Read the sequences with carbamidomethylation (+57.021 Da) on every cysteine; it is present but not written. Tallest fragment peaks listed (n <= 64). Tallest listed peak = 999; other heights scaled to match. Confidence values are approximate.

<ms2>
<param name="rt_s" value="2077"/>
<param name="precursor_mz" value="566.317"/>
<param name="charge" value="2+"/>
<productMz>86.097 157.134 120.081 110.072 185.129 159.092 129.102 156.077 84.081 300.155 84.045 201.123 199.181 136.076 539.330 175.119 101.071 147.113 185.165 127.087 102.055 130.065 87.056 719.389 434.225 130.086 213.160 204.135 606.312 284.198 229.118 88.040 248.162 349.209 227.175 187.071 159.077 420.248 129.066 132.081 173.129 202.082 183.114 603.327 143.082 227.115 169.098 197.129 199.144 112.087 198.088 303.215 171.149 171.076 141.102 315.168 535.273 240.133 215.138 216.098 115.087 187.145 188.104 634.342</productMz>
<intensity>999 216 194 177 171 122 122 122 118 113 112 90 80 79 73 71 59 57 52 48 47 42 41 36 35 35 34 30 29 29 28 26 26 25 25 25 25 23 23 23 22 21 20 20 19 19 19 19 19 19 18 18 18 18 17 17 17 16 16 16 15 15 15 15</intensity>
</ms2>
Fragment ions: 147.113 = y_1+, 248.162 = y_2+, 349.209 = y_3+, 420.248 = y_4+, 535.273 = y_5+, 606.312 = y_6+, 719.389 = y_7+, 185.129 = b_2+, 300.155 = b_3+, 129.102 = y_1-H2O+, 130.086 = y_1-NH3+, 157.134 = a_2+, 159.077 = AD-CO internal, 187.071 = AD internal, 199.181 = IL-CO internal, 201.123 = DI-CO internal, 227.175 = IL internal, 229.118 = DI internal, 84.081 = immonium K-NH3, 86.097 = immonium L/I, 88.040 = immonium D
Sequence: LADILADATTK, 99%
Modifications: none
Formula: C49H86N12O18
Intensity explained: 56%
Bond coverage: 9 of 10
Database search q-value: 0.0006
Observed mass: 1130.619 Da
Stretches of unproven order: L1-A2

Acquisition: Proteins were cut into peptides with trypsin. Method used for fragmentation: HCD.